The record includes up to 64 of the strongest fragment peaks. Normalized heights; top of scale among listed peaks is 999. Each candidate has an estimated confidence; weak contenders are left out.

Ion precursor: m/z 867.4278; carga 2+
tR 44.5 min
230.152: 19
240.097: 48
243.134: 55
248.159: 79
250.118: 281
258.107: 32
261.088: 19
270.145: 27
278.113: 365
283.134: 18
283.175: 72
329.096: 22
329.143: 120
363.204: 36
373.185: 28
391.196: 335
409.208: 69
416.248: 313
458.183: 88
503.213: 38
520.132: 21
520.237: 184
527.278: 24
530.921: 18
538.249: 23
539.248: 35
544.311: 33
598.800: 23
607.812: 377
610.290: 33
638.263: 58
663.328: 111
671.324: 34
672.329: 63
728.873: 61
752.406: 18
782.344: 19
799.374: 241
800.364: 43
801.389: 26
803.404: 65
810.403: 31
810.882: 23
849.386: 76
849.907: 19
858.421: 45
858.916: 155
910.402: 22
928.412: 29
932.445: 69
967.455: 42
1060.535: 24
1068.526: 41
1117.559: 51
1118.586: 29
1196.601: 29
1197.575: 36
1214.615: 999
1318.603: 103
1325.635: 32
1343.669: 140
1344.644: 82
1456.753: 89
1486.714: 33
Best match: NYLEPGKEC(+57.02)VQPATK (0.99)
Precursor mass error: -2.5 ppm | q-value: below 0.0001 | Measured neutral mass: 1732.841 Da | Residues whose order the peaks leave open: C9-V10, P12-A13, T14-K15
Fragment annotation: 230.152 is y2-18 | 243.134 is internal LE | 248.159 is y2 | 250.118 is a2 | 261.088 is b2-17 | 270.145 is internal PAT | 278.113 is b2 | 283.175 is internal PGK | 363.204 is a3 | 373.185 is b3-18 | 391.196 is b3 | 416.248 is y4 | 503.213 is b4-17 | 520.237 is b4 | 527.278 is y5-17 | 544.311 is y5 | 598.800 is y11-18^2+ | 607.812 is y11^2+ | 663.328 is y12-18^2+ | 672.329 is y12^2+ | 728.873 is y13^2+ | 801.389 is y14-18^2+ | 803.404 is y7 | 810.403 is y14^2+ | 858.421 is precursor-18^2+ | 858.916 is precursor-17^2+ | 932.445 is y8 | 1060.535 is y9 | 1117.559 is y10 | 1196.601 is y11-18 | 1197.575 is y11-17 | 1214.615 is y11 | 1318.603 is b11 | 1325.635 is y12-18 | 1343.669 is y12 | 1456.753 is y13

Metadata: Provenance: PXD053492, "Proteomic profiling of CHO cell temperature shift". The origin of the sample is Cricetulus griseus. Sample conditions: strain: CHO-K1 (monoclonal antibody producing); material: cells; medium: SFM-II; treatment: temperature shift to 31 °C. The enzyme used for digestion was trypsin. Instrument and fragmentation method: Orbitrap Eclipse, HCD.